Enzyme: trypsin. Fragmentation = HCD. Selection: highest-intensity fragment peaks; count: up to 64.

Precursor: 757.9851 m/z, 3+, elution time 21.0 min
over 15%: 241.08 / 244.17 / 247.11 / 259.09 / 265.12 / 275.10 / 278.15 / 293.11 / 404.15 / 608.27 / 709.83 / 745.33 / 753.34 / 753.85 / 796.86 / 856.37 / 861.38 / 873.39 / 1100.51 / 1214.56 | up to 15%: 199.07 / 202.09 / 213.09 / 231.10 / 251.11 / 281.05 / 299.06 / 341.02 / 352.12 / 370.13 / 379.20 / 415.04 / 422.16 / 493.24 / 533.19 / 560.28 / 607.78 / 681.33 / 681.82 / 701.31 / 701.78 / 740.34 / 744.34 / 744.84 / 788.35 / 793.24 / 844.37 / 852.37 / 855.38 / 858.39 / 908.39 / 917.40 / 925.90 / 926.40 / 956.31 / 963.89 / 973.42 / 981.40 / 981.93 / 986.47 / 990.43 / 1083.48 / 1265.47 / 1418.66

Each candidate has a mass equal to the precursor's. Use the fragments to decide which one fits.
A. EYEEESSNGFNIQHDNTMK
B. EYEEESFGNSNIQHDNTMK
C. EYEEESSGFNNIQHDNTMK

C

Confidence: 0.90
Assignments: int EE-CO = 231.10; int EE-H2O = 241.08; int EE = 259.09; a2 = 265.12; b2-H2O = 275.10; y2 = 278.15; b2 = 293.11; y3 = 379.20; b3-H2O = 404.15; b3 = 422.16; y4 = 493.24; b4-H2O = 533.19; y10++ = 607.78; y5 = 608.27; y11++ = 681.33; y12-NH3++ = 701.31; y12++ = 709.83; y13-H2O++ = 744.34; y13-NH3++ = 744.84; y6 = 745.33; y13++ = 753.34; y14-NH3++ = 788.35; y14++ = 796.86; y15-H2O++ = 852.37; y7-H2O = 855.38; y7-NH3 = 856.37; y15++ = 861.38; y7 = 873.39; y16-NH3++ = 917.40; y16++ = 925.90; y16++ isotope = 926.40; y17-NH3++ = 981.93; y8 = 986.47; y17++ = 990.43; y9-NH3 = 1083.48; y9 = 1100.51; y10 = 1214.56; y12 = 1418.66